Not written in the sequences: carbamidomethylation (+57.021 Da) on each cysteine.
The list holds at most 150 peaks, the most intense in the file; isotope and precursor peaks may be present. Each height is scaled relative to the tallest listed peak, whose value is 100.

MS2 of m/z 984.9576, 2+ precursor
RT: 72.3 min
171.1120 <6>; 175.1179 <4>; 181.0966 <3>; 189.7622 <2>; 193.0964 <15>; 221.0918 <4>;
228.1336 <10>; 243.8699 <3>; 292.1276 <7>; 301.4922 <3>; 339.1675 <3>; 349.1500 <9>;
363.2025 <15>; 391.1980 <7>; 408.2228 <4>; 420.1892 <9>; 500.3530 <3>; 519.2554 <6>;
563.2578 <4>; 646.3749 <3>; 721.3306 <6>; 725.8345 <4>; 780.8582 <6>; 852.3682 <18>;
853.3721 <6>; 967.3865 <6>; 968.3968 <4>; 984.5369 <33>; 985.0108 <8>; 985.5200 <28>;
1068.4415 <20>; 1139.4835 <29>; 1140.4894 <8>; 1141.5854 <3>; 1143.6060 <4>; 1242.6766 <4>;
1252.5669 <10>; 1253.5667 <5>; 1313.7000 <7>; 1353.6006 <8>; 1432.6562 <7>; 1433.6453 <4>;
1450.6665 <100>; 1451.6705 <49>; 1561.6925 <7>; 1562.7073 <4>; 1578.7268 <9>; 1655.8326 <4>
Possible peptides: {"AVGYQPTLATDMGTMQER": "99%"}
Modified residues: none | Molecular formula: C82H133N23O29S2 | Theoretical neutral mass: 1967.9081 Da | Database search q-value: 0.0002 | From protein: ATP synthase F(1) complex subunit beta, mitochondrial (ATP5F1B, P06576) | Cleavage: one end was not made by the enzyme
Assignments:
- 171.1120: b2
- 175.1179: y1
- 193.0964: GY-CO internal
- 221.0918: GY internal
- 228.1336: b3
- 292.1276: YQ internal
- 349.1500: GYQ internal
- 363.2025: a4
- 391.1980: b4
- 519.2554: b5
- 563.2578: y4
- 721.3306: y6
- 725.8345: y13^2+
- 780.8582: y14-H2O^2+
- 852.3682: y7
- 853.3721: y7 M+1
- 967.3865: y8
- 968.3968: y8 M+1
- 1068.4415: y9
- 1139.4835: y10
- 1140.4894: y10 M+1
- 1252.5669: y11
- 1253.5667: y11 M+1
- 1353.6006: y12
- 1432.6562: y13-H2O
- 1450.6665: y13
- 1451.6705: y13 M+1
- 1561.6925: y14-NH3
- 1562.7073: y14-NH3 M+1
- 1578.7268: y14

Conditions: Organism of origin: Homo sapiens. Recorded for this sample: material: retinal pigment epithelium, organelle-enriched fraction; clinical group: early AMD (Minnesota Grading System stage 2). Proteins were proteolysed with trypsin. Source instrument: Orbitrap Fusion Lumos.